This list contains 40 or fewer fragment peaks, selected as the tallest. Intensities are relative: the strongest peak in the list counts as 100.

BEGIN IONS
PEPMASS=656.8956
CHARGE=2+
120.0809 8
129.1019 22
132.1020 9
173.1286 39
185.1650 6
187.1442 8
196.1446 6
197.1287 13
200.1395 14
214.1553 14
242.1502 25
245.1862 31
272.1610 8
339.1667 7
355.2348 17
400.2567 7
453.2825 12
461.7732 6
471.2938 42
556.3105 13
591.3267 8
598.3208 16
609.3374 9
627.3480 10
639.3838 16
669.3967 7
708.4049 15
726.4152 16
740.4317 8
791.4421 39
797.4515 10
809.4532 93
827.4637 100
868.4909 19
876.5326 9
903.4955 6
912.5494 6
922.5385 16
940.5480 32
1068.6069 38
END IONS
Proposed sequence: SLAKAPASTIQIL 99%
Calculated mass: 1311.7762 Da | Precursor error: +0.3 ppm | Intensity explained: 73% | Cleavages seen: 9 of 12 | Source protein: Nop domain-containing protein (nol-58, O45012) | Location: 305-317 | Organism: Caenorhabditis elegans | Neutral mass: 1311.777 Da | Cleavage: one end was not made by the enzyme | Order not fixed by the main ion series: S1-A3, P6-A7
Assigned peaks: 132.10 [y1], 173.13 [a2], 200.14 [internal AK], 214.16 [internal IQ-28], 242.15 [internal IQ], 245.19 [y2], 272.16 [b3], 355.23 [y3-18], 400.26 [b4], 453.28 [b5-18], 461.77 [b10-18(2+)], 471.29 [b5], 598.32 [internal PASTIQ], 639.38 [b7], 708.40 [b8-18], 726.42 [b8], 809.45 [b9-18], 827.46 [b9], 912.55 [a10], 922.54 [b10-18], 940.55 [b10], 1068.61 [b11]

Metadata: The sample under study is from Caenorhabditis elegans. Recorded for this sample: strain: syp-4::ha(ie29); gfp::cosa-1(meIs8); genotype: HA-tagged SYP-4, GFP-tagged COSA-1; material: meiotic nuclei from germline; time: young adult (48 hours after L1); medium: peptone-enriched nematode growth medium with E. coli OP50; treatment: bait: anti-HA antibody (SYP-4::HA); extract: anti-HA immunoprecipitation, in-gel digestion. The proteins had been digested by chymotrypsin.